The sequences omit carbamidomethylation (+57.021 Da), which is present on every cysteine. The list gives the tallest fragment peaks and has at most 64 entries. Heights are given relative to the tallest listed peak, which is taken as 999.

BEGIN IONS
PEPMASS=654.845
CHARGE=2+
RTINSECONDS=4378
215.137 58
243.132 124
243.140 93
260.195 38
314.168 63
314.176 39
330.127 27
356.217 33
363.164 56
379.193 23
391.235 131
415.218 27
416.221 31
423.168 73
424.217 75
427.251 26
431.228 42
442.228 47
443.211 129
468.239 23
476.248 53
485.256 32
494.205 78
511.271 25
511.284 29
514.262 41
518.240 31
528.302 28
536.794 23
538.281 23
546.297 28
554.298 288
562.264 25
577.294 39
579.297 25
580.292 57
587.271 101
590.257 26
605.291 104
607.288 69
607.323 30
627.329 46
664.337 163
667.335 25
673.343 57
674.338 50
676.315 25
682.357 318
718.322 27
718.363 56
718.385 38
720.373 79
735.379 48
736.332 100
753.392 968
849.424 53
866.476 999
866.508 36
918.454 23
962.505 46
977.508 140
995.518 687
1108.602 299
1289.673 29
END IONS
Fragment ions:
mz,ion
260.195,y2 +LK
391.235,y3 +M
554.298,y4 +Y
682.357,y5 +Q
753.392,y6 +A
866.476,y7 +L
995.518,y8 +E
1108.602,y9 +L
314.168,b3 +AEL
443.211,b4 +E
627.329,b6 +LA
918.454,b8 +QY
977.508,y8-H2O
538.281,b5-H2O
415.218,a4
215.137,int EL-CO
243.132,int EL
356.217,int LEL
363.164,int AQY
423.168,int QYM
427.251,int LELA
442.228,int ELAQ
476.248,int LAQY
485.256,int ELEL
494.205,int AQYM
Candidates, best first:
1. AELELAQYMLK [99%]
Modified residues: none; Chemical formula: C59H97N13O18S; Calculated monoisotopic mass: 1307.6795 Da; Matched intensity: 72%; Backbone bonds with an ion: 8 of 10; Protein: Complement component C8 beta chain (LOC116045616, A0A8D0AA01); Residues the ladder does not order: A1-E2, L10-K11

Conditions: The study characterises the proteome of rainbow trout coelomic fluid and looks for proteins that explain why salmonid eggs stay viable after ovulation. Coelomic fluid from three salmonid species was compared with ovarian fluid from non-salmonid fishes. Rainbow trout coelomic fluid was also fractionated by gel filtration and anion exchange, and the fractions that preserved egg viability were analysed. Enzyme used for proteolysis: trypsin. Data acquired on timsTOF Pro.